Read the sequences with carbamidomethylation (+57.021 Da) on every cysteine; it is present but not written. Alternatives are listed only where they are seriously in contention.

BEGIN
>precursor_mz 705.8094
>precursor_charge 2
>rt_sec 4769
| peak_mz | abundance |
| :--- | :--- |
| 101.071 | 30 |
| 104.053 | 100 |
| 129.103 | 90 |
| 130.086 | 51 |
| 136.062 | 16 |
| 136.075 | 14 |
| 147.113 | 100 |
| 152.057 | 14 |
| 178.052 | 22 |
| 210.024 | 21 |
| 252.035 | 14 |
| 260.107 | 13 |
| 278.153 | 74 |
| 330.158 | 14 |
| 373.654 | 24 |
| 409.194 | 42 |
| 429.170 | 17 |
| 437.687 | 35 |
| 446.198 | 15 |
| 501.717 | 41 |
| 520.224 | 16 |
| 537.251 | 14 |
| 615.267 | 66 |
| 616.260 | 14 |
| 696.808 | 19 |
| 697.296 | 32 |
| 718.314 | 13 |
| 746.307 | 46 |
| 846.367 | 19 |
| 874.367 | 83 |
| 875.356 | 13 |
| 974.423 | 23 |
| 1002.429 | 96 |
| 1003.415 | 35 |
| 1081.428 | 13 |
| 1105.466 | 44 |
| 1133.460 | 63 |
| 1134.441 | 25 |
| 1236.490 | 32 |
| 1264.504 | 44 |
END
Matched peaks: 104.053 imm(M), 147.113 y1, 1002.429 b9, 129.103 y1-H2O, 874.367 b8, 278.153 y2, 615.267 b6, 1133.460 b10, 130.086 y1-NH3, 746.307 b7, 1105.466 a10, 1264.504 b11, 409.194 y3, 501.717 b9^2, 437.687 b8^2, 697.296 p-NH3^2, 101.071 imm(Q), 373.654 b7^2, 974.423 a9, 696.808 p-H2O^2, 846.367 a8, 429.170 b8-NH3^2, 520.224 y4-NH3, 330.158 b2, 537.251 y4, 260.107 int. MQ, 718.314 a7
Call: (+42.01)-MRGGGNMQQMMK
Confidence: 99%
Mods: acetylation on the N-terminus | Chemical formula: C54H95N19O17S4 | Calculated mass: 1409.6036 Da | Precursor mass error: +0.4 ppm | Matched intensity: 83% | Cleavages seen: 7 of 11 | Species: Staphylococcus aureus

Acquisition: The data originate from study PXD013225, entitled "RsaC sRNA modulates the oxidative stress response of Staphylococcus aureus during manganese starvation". The sample was obtained from Staphylococcus aureus. The sample: material: cytoplasmic proteins; method: label-free nanoLC-MS/MS. Proteins were digested with trypsin.